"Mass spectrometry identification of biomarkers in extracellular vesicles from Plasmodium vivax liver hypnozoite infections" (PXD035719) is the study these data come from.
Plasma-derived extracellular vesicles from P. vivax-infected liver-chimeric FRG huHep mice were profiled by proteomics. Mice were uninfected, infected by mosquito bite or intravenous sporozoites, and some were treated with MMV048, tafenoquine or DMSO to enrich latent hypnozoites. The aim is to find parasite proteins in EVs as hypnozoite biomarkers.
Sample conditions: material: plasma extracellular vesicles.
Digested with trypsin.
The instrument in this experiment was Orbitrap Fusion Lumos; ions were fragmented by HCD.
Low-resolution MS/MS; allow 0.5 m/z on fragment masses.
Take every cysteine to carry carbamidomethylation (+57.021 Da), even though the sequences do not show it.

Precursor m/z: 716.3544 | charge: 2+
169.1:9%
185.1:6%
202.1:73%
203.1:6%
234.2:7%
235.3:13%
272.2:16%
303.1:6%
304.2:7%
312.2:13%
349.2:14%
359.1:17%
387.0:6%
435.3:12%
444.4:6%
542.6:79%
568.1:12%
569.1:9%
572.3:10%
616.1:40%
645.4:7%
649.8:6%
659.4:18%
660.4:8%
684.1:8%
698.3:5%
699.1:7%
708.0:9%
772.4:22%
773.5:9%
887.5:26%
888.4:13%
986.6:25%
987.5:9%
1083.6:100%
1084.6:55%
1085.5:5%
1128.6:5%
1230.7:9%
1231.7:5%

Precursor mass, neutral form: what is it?
Neutral mass: 1430.694 Da; formula: (m/z − 1.00728) × 2.

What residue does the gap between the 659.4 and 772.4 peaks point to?
A gap of 113.0 fits leucine or isoleucine (L/I), residue mass 113.1.

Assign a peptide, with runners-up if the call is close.
SNFPVDLSHYPR
Probability correct: 0.99

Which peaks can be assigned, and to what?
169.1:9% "n/a"
185.1:6% "b2-17"
202.1:73% "b2"
203.1:6% "n/a"
234.2:7% "n/a"
235.3:13% "n/a"
272.2:16% "y2"
303.1:6% "n/a"
304.2:7% "n/a"
312.2:13% "n/a"
349.2:14% "b3"
359.1:17% "n/a"
387.0:6% "y6^2+"
435.3:12% "y3"
444.4:6% "y7^2+"
542.6:79% "y9^2+"
568.1:12% "n/a"
569.1:9% "n/a"
572.3:10% "y4"
616.1:40% "y10^2+"
645.4:7% "n/a"
649.8:6% "n/a"
659.4:18% "y5"
660.4:8% "b6"
684.1:8% "n/a"
698.3:5% "n/a"
699.1:7% "n/a"
708.0:9% "n/a"
772.4:22% "y6"
773.5:9% "n/a"
887.5:26% "y7"
888.4:13% "y7 isotope"
986.6:25% "y8"
987.5:9% "y8 isotope"
1083.6:100% "y9"
1084.6:55% "y9 isotope"
1085.5:5% "n/a"
1128.6:5% "n/a"
1230.7:9% "y10"
1231.7:5% "y10 isotope"

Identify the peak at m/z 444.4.
Identity of m/z 444.4: y7^2+ - the last 7 residues (DLSHYPR), charge 2+.

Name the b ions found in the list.
b2, b3 and b6.

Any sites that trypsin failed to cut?
Missed cleavages: none.

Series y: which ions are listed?
y2, y3, y4, y5, y6, y7, y8, y9 and y10.